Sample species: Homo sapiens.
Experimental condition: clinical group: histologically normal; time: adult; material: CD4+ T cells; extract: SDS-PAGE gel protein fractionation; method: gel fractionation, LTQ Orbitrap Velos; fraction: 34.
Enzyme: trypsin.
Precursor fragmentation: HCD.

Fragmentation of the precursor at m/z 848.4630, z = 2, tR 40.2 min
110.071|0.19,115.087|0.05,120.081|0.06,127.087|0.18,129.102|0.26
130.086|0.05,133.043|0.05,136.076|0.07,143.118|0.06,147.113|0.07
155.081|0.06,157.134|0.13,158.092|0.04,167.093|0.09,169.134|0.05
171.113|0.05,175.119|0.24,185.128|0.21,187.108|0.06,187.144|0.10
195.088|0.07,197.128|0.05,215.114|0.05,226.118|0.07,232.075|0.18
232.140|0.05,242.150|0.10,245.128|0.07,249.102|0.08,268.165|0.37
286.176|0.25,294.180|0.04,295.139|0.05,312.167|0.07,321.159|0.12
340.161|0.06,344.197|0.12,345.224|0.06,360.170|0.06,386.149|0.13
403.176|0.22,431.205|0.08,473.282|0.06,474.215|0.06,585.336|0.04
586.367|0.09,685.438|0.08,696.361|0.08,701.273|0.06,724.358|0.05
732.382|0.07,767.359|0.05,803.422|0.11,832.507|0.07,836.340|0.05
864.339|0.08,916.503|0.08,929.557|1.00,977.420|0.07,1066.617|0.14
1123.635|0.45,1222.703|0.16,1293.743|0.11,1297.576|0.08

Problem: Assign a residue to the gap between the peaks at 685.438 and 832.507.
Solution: The difference is 147.069, which corresponds to phenylalanine (F), residue mass 147.068.

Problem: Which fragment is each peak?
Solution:
110.071 H immonium
120.081 F immonium
133.043 C(cam) immonium
143.118 AV-CO internal
158.092 y_1-NH3
167.093 GH-CO internal
171.113 AV internal
175.119 y_1
195.088 GH internal
215.114 y_2-NH3
232.140 y_2
242.150 IQ internal
245.128 PF internal
344.197 PFV internal
345.224 y_3
360.170 C(cam)KA internal
386.149 b_3-NH3
403.176 b_3
473.282 y_4
474.215 b_4
585.336 PFVIQ internal
586.367 y_5
685.438 y_6
767.359 b_7
832.507 y_7
929.557 y_8
1066.617 y_9
1123.635 y_10
1222.703 y_11
1293.743 y_12

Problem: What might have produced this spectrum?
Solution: (carb)-AC(cam)KAVGHPFVIQLGR
Probability: 98%

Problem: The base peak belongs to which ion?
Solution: m/z: 929.557 | Ion: y_8 | Description: the last 8 residues (PFVIQLGR), charge 1+

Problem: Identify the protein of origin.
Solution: Exportin-1 (XPO1, O14980), residues 698 to 712.